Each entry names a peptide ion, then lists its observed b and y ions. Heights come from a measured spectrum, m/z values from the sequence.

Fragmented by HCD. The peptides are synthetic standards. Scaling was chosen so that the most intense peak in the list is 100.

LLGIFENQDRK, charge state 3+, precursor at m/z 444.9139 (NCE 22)
227.1754	13	b2
284.1969	2	b3
303.2139	3	y2
468.7303	12	y7 2+
525.2723	3	y8 2+
553.7831	100	y9 2+
610.3251	21	y10 2+
660.3423	1	y5
936.4534	1	y7

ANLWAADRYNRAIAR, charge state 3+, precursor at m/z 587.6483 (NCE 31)
175.1190	22	y1
186.0873	89	b2
299.1714	33	b3
430.2773	11	y4
432.2459	11	y7 2+
510.2965	100	y8 2+
638.8471	22	y11 2+
731.8867	22	y12 2+
793.9130	11	b14 2+

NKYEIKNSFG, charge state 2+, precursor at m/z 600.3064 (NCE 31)
223.1077	27	y2
243.1452	73	b2
310.1397	8	y3
406.2085	51	b3
445.7402	5	b7 2+
489.2562	11	b8 2+
535.2511	35	b4
543.2849	31	y9 2+
552.2776	49	y5
562.7904	8	b9 2+
648.3351	47	b5
665.3617	43	y6
794.4043	44	y7
890.4730	5	b7
957.4677	100	y8
977.5051	9	b8

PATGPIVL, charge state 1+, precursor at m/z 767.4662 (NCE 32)
169.0972	20	b2
231.1703	15	y2
270.1448	34	b3
327.1663	51	b4
344.2544	1	y3
424.2191	28	b5
441.3072	43	y4
498.3286	12	y5
537.3031	100	b6
599.3763	16	y6
636.3715	71	b7
670.4134	3	y7

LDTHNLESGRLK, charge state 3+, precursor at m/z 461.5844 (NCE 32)
147.1128	4	y1
229.1183	18	b2
260.1969	2	y2
280.6794	15	y5 2+
291.1375	6	b5 2+
347.6796	1	b6 2+
401.7427	3	y7 2+
412.2009	3	b7 2+
416.2980	2	y3
458.7642	7	y8 2+
467.2249	5	b4
473.3195	19	y4
527.2936	52	y9 2+
560.3515	100	y5
562.2782	7	b10 2+
577.8174	48	y10 2+
581.2678	32	b5
618.8202	3	b11 2+
635.3309	86	y11 2+
689.3940	48	y6
694.3519	11	b6
802.4781	28	y7
823.3945	2	b7
916.5211	45	y8
1053.5800	2	y9

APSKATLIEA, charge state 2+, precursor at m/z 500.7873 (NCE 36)
169.0972	17	b2
219.0975	15	y2
256.1292	4	b3
332.1816	4	y3
335.2001	4	b7 2+
384.2242	15	b4
455.2613	11	b5
456.2635	4	b9 2+
465.2687	2	y9 2+
556.3090	19	b6
669.3930	100	b7
782.4771	28	b8
832.4775	4	y8

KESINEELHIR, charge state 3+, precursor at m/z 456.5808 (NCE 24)
175.1190	17	y1
213.1346	26	y3 2+
258.1448	8	b2
269.6766	36	y4 2+
286.6556	3	b5 2+
288.2030	29	y2
334.1979	9	y5 2+
345.1768	3	b3
351.1768	4	b6 2+
398.7192	8	y6 2+
415.6982	5	b7 2+
425.2619	96	y3
455.7407	32	y7 2+
458.2609	12	b4
512.2827	13	y8 2+
538.3460	75	y4
540.7697	16	b9 2+
555.7988	88	y9 2+
572.3038	15	b5
597.3117	4	b10 2+
620.3200	100	y10 2+
667.3886	32	y5
701.3464	30	b6
796.4312	21	y6
830.3890	32	b7
910.4741	26	y7
943.4731	10	b8
1023.5582	3	y8
1080.5320	1	b9

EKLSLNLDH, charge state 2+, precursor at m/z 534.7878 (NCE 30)
156.0768	67	y1
258.1448	17	b2
271.1037	36	y2
371.2289	42	b3
384.1878	17	y3
406.2191	1	y7 2+
458.2609	5	b4
470.2665	33	y8 2+
498.2307	37	y4
571.3450	2	b5
611.3148	32	y5
685.3879	1	b6
698.3468	100	y6
811.4308	96	y7
913.4989	9	b8

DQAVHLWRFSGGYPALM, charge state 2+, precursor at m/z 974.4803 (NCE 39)
150.0583	14	y1
244.0928	100	b2
263.1424	31	y2
315.1299	94	b3
334.1795	2	y3
414.1983	13	b4
431.2323	22	y4
503.7645	6	b8 2+
551.2573	30	b5
577.2987	4	b9 2+
594.2956	1	y5
620.8147	3	b10 2+
649.3254	4	b11 2+
664.3413	21	b6
677.8362	32	b12 2+
708.3385	1	y7
759.3679	15	b13 2+
807.8942	4	b14 2+
843.4128	4	b15 2+
850.4206	4	b7
1006.5217	3	b8
1098.5400	6	y10
1153.5901	3	b9
1240.6222	2	b10
1284.6194	12	y11
1297.6437	1	b11
1354.6650	8	b12
1397.7035	7	y12
1517.7284	3	b13
1534.7623	3	y13

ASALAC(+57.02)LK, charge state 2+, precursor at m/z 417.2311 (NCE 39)
147.1128	34	y1
159.0764	48	b2
230.1135	6	b3
260.1969	55	y2
302.6780	2	y5 2+
343.1976	10	b4
420.2275	67	y3
491.2646	100	y4
604.3487	42	y5
675.3858	19	y6
762.4178	7	y7